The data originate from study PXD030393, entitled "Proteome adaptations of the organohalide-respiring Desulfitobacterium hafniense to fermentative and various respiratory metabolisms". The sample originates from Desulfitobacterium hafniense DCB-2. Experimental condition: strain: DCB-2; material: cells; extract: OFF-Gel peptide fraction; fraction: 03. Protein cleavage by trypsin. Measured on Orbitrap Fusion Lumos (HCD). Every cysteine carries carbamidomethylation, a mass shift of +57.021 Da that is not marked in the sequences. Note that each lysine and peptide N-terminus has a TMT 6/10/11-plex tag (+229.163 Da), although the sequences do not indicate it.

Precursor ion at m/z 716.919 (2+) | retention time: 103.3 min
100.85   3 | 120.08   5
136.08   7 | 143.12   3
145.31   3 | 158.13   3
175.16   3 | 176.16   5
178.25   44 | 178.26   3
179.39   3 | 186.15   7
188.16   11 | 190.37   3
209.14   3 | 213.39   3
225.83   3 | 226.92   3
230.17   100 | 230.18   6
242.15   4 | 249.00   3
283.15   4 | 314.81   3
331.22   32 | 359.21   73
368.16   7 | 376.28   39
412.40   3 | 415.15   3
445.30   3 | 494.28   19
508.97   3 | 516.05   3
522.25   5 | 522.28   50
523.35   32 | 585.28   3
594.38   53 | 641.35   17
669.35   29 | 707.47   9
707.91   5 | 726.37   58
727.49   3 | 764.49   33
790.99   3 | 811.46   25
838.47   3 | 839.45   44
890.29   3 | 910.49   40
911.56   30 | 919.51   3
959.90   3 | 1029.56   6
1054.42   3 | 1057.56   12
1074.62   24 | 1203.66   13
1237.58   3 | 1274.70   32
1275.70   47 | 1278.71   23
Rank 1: EYFGIAFK (confidence 0.99)
Mods: only the fixed ones
Formula: C65[13C]8H107N11[15N]2O16
Intensity explained: 73%
Bonds covered: 7 of 7
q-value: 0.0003
Source protein: Extracellular solute-binding protein family 3 (Dhaf_4752, B8FYZ5)
Species: Desulfitobacterium hafniense
Observed mass: 1431.823 Da
Order not shown by the fragments: none
Fragment assignments:
imm. F	120.08
imm. Y	136.08
intact tag	230.17
internal GIA	242.15
a1	331.22
b1	359.21
internal YFG	368.16
y1	376.28
a2	494.28
b2	522.28
y2	523.35
y3	594.38
a3	641.35
b3	669.35
y4	707.47
precursor-H2O++	707.91
b4	726.37
y5	764.49
a5	811.46
b5	839.45
b6	910.49
y6	911.56
a7	1029.56
b7	1057.56
y7	1074.62